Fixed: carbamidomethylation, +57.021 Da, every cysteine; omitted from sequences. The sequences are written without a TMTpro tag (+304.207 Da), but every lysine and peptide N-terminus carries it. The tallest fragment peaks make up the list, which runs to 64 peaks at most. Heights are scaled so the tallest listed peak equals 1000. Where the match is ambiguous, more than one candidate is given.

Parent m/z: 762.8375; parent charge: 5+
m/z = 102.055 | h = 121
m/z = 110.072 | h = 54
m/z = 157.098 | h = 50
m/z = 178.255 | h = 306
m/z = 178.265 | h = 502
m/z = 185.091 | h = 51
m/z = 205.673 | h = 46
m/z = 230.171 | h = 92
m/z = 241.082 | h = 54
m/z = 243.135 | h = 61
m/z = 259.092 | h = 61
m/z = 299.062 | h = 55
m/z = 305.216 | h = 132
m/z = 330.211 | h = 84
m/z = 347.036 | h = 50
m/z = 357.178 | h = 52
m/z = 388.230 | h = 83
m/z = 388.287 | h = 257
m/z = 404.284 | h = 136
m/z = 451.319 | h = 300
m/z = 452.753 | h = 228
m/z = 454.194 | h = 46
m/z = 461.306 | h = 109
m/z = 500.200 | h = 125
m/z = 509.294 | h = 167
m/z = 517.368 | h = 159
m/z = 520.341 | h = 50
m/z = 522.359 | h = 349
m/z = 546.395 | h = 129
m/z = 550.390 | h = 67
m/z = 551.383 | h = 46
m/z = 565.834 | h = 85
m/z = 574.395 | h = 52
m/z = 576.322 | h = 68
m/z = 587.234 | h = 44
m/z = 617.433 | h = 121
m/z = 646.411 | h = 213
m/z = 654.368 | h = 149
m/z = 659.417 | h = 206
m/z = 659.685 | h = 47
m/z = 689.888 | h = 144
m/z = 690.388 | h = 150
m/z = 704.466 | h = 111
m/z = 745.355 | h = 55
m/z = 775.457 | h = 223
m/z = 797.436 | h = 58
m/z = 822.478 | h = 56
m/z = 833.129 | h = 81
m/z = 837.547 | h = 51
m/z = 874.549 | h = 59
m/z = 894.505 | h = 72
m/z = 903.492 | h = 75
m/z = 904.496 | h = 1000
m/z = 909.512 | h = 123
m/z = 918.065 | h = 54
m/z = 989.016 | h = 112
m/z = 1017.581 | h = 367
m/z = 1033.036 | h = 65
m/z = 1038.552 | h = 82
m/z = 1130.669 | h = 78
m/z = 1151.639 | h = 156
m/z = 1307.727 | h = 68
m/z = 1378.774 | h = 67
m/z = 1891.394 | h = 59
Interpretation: VLEEELLALKSPSAEDVAGVLESYHAK
ID confidence: 99%
Molecular formula: C153[13C]21H284N34[15N]6O53; Monoisotopic mass: 3809.1284 Da; Matched intensity: 65%; Cleavages seen: 17 of 26; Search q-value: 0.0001; Neutral mass: 3809.151 Da
Peak assignments:
  102.06 Imm-E
  110.07 Imm-H
  157.10 internal GV
  185.09 internal SP
  241.08 internal EE-H2O
  243.14 internal LE
  259.09 internal EE
  305.22 tag ion
  330.21 y3^2
  404.28 b1
  451.32 y1
  500.20 internal PSAED
  517.37 b2
  520.34 internal KS
  522.36 y2
  546.40 internal LK
  576.32 y7^2
  617.43 internal ALK
  646.41 b3
  654.37 y9^2
  659.42 y3
  659.69 y16^3
  689.89 y10^2
  690.39 y10^2 iso1
  704.47 internal ALKS
  775.46 b4
  822.48 y4
  904.50 b5
  909.51 y5
  989.02 y16^2
  1017.58 b6
  1038.55 y6
  1130.67 b7
  1151.64 y7
  1307.73 y9
  1378.77 y10

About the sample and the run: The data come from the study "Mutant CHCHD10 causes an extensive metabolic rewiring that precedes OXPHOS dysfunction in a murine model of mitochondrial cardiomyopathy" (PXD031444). The sample comes from Mus musculus. Recorded for this sample: material: heart. Proteolytic enzyme: trypsin. The measurements used Orbitrap Fusion Lumos as the mass spectrometer and HCD for fragmentation.